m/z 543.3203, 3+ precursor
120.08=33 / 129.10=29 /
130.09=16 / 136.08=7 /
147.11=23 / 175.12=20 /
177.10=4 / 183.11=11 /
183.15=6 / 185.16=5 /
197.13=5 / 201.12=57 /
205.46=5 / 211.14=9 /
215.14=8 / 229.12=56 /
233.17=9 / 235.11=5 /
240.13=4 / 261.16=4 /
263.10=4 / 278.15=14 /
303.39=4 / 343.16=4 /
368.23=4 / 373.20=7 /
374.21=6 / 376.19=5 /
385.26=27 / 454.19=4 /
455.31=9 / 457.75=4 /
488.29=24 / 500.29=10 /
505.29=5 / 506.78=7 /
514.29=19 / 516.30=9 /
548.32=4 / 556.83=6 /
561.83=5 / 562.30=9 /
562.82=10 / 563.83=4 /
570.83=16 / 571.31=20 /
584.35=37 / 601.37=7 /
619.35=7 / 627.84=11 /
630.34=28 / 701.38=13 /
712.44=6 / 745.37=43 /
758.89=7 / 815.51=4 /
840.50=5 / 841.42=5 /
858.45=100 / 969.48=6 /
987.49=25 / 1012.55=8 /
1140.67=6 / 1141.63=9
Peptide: RGLKPSC(+71.04)TIIPLMK (0.99)
Modifications: propionamide on C7
Theoretical neutral mass: 1626.9313 Da
Mass error: +4.7 ppm
Bonds covered: 8 of 13
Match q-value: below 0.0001
Organism: Homo sapiens
Observed mass: 1626.939 Da
Fragment assignments:
y1-H2O 129.10
y1-NH3 130.09
y1 147.11
y2 278.15
y3-NH3 374.21
b4 455.31
b8++ 457.75
y4 488.29
b9-H2O++ 505.29
b9++ 514.29
b10-H2O++ 561.83
b10++ 570.83
y5-NH3 584.35
y5 601.37
b11++ 619.35
y7 815.51
b10 1140.67

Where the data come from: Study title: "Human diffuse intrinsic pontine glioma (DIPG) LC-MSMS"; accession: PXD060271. Sample origin: Homo sapiens. The proteins had been digested by trypsin. Setup: Q Exactive HF, HCD.